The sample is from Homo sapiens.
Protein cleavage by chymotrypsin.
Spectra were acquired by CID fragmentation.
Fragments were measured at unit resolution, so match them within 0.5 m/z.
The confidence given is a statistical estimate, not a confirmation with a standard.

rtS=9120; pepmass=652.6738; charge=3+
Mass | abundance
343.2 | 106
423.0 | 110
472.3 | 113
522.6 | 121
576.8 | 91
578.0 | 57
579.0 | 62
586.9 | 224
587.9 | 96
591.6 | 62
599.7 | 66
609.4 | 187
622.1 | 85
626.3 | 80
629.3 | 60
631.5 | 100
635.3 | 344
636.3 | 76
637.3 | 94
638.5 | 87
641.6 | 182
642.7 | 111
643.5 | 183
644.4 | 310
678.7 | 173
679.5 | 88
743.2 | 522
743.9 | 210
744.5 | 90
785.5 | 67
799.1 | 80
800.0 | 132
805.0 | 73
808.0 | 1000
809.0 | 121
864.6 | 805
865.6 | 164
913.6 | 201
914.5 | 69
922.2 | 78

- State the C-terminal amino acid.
  It is leucine or isoleucine (L/I).

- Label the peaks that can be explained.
  522.6 -> y9++; 678.7 -> y12++ +ALQ; 343.2 -> b3 +NDL; 785.5 -> b7; 423.0 -> y7++ or y11-H2O+++; 472.3 -> y4 or b4; 743.2 -> y13++ or b13++

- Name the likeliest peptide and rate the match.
  NDLEEALQQAKEDLARL
Confidence: firm

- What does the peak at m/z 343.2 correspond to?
  The ion observed at m/z 343.2 is b3. It represents the first 3 residues (NDL), charge 1+.

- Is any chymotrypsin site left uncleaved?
  Missed sites: 3, after L3, L7 and L14.

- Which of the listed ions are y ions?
  y9 and y12.